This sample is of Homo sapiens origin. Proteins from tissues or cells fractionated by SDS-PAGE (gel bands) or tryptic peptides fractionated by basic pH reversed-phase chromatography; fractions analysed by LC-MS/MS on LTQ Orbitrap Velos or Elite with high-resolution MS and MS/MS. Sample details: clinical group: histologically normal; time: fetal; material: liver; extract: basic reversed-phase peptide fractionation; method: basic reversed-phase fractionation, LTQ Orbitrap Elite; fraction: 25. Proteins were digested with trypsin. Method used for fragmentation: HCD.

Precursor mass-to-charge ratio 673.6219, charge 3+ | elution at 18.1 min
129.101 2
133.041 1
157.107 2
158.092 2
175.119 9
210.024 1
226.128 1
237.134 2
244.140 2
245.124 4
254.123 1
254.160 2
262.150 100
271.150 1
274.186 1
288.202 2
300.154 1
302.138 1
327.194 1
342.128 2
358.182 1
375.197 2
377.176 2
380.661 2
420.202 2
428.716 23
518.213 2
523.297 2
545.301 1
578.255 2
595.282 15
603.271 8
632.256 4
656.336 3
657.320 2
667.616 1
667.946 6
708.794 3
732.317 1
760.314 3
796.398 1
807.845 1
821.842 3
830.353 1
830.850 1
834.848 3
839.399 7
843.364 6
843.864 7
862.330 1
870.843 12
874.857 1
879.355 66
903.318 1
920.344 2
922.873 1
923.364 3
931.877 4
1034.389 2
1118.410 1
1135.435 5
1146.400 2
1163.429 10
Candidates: {"RNSC[Carbamidomethyl]NQC[Carbamidomethyl]NEPRPEDSR": "99%"}
Molecular formula: C75H123N31O31S2
Monoisotopic mass: 2017.8443 Da
Error: -0.2 ppm
Explained intensity: 87%
Bonds covered: 13 of 15
Stretches of unproven order: P10-R11, P12-E13
Peak labels:
133.041 imm. C(cam)
157.107 y1-H2O
158.092 y1-NH3
175.119 y1
244.140 y2-H2O
245.124 y2-NH3
254.123 b2-NH3
254.160 int(PR)
262.150 y2
271.150 b2
302.138 y5++
342.128 int(PED)
358.182 b3
377.176 y3
380.661 b6++
420.202 y7-NH3++
428.716 y7++
518.213 b4
595.282 int(PRPED)
603.271 y5
632.256 b5
667.616 parent-H2O+++
667.946 parent-NH3+++
708.794 b11++
732.317 a6
760.314 b6
821.842 b13++
839.399 y7-NH3
870.843 b14-NH3++
874.857 y14++
879.355 b14++
903.318 b7-NH3
920.344 b7
922.873 b15++
923.364 y15-NH3++
931.877 y15++
1034.389 b8
1135.435 a9
1146.400 b9-NH3
1163.429 b9